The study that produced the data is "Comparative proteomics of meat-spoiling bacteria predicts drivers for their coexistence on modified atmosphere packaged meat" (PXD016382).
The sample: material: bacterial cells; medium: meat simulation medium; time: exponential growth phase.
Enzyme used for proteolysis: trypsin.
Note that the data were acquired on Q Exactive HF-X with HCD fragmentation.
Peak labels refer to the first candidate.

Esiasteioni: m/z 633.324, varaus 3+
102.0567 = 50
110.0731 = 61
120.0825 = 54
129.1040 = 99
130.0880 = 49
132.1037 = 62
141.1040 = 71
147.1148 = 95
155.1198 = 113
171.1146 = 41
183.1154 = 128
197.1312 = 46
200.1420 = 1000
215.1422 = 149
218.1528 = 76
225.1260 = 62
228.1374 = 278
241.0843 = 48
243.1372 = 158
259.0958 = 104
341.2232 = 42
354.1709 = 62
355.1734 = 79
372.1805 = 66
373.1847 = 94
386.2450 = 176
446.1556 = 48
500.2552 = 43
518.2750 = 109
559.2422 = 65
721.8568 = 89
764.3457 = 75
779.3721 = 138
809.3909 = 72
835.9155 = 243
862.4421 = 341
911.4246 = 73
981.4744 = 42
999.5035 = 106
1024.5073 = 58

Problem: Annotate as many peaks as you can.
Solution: 147.11 -> y(1), 218.15 -> y(2), 386.25 -> y(4), 862.44 -> y(8), 999.50 -> y(9), 500.26 -> y(9)++, 721.86 -> y(13)++, 779.37 -> y(14)++, 835.92 -> y(15)++, 228.14 -> b(2), 341.22 -> b(3), 129.10 -> y(1)-H2O, 130.09 -> y(1)-NH3, 200.14 -> a(2), 446.16 -> internal-DNTD, 102.06 -> E immonium, 110.07 -> H immonium

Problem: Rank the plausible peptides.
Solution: NILDNTDIHPESYPAAK [high, 99%]